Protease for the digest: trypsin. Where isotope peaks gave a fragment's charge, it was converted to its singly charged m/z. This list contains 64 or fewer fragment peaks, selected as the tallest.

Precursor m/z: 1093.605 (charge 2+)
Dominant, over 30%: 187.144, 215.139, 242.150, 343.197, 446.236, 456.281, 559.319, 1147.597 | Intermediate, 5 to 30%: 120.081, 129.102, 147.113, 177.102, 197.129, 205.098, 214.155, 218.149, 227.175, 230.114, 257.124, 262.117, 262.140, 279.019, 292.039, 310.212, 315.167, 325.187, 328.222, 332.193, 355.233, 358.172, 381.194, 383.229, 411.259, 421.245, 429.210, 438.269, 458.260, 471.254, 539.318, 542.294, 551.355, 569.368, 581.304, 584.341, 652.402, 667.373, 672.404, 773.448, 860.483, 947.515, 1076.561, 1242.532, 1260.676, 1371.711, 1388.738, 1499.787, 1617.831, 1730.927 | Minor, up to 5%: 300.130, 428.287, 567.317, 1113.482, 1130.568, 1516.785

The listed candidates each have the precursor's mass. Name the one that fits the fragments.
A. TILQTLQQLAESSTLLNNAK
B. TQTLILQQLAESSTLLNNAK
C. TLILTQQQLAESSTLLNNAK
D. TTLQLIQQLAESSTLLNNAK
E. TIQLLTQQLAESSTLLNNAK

Selected: E, TIQLLTQQLAESSTLLNNAK. b and y ion matches: 18 for A, 15 for B, 16 for C, 14 for D and 20 for E.

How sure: 99%
Fragment assignments: y_1-18 129.102, y_1 147.113, a_2 187.144, b_2-18 197.129, internal IQ-28 214.155, b_2 215.139, y_2 218.149, internal LL 227.175, internal TQ 230.114, internal IQ 242.150, internal QQ 257.124, internal NNA 300.130, internal LLT-18 310.212, y_3-17 315.167, b_3-18 325.187, internal LLT 328.222, y_3 332.193, b_3 343.197, internal IQL 355.233, internal TQQ 358.172, a_4 428.287, y_4-17 429.210, b_4-18 438.269, y_4 446.236, b_4 456.281, internal LTQQ 471.254, y_5-17 542.294, b_5-18 551.355, y_5 559.319, b_5 569.368, b_6-18 652.402, y_6 672.404, y_7 773.448, y_8 860.483, y_9 947.515, y_10 1076.561, y_11-17 1130.568, y_11 1147.597, y_12 1260.676, y_13-17 1371.711, y_13 1388.738, y_14 1516.785, y_15 1617.831, y_16 1730.927